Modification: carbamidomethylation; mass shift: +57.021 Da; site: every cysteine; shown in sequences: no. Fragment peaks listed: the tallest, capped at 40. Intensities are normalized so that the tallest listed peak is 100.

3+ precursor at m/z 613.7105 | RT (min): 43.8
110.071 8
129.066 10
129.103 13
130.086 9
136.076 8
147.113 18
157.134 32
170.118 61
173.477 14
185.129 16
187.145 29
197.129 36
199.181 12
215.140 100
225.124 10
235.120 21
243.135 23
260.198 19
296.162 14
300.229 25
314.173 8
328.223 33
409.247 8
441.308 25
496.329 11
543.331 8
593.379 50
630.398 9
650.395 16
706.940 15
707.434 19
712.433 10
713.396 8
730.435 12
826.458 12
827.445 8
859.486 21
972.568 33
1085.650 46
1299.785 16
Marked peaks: 110.07: H immonium | 129.10: y1-H2O | 130.09: y1-NH3 | 147.11: y1 | 157.13: IA-CO internal | 185.13: IA internal | 215.14: a2 | 225.12: b2-H2O | 235.12: HP internal | 243.14: b2 | 260.20: y2 | 296.16: b3-H2O | 300.23: LK[hydroxyisobutyryl]-CO internal | 314.17: b3 | 328.22: LK[hydroxyisobutyryl] internal | 409.25: b4-H2O | 441.31: ILK[hydroxyisobutyryl] internal | 496.33: y4 | 543.33: y9 2+ | 593.38: y5 | 650.40: y10 2+ | 706.94: y11 2+ | 730.44: y6 | 859.49: y7 | 972.57: y8 | 1085.65: y9 | 1299.79: y10
Putative IDs: {"EIAILK[hydroxyisobutyryl]LIEHPHVLK": "90%"}
Chemical formula: C87H147N21O22
Bonds covered: 12 of 14
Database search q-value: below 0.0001
Order not fixed by the main ion series: E1-I2, H12-V13

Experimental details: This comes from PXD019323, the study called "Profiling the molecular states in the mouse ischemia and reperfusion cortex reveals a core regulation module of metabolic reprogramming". Source species: Mus musculus. Protease: trypsin. Instrument = Q Exactive Plus; fragmentation = HCD.